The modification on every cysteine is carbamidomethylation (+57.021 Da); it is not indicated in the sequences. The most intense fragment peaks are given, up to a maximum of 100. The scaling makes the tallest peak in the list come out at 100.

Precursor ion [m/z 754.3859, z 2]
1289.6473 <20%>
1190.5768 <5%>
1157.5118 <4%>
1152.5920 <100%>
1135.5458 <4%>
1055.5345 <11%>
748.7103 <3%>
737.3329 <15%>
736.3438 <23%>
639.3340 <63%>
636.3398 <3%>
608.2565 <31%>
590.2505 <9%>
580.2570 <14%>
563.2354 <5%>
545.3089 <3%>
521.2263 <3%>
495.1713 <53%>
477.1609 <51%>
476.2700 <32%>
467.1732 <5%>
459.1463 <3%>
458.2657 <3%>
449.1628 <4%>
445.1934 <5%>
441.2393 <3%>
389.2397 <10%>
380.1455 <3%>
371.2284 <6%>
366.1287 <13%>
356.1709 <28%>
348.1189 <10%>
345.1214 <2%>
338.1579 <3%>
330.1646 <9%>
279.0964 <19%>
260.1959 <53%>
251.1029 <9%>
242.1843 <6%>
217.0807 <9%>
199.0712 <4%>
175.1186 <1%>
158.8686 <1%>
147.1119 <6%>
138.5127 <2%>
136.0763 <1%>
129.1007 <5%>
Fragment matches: [(1152.5920, "y11"), (356.1709, "b3"), (1289.6473, "y12"), (1055.5345, "y10"), (147.1119, "y1"), (1190.5768, "b11"), (129.1007, "y1-18"), (1135.5458, "y11-17"), (636.3398, "y12-18^2+"), (338.1579, "b3-18"), (545.3089, "y5")]
ID: FAHPPANVEVQNGK, fairly high
Modified residues: none | Chemical formula: C67H102N20O20 | Calculated mass: 1506.7579 Da | Precursor error: -0.4 ppm | Measured neutral mass: 1506.757 Da | Residues the ladder does not order: F1-A2, P5-E9, V10-Q11, N12-G13

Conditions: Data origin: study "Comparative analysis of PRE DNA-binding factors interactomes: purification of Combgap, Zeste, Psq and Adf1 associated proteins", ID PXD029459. Sample source (organism): Drosophila melanogaster. Conditions of this sample: strain: S2 cells; material: nuclear extract; extract: immunoprecipitation eluate. Proteolytic enzyme: trypsin. Source instrument: Orbitrap Fusion Lumos.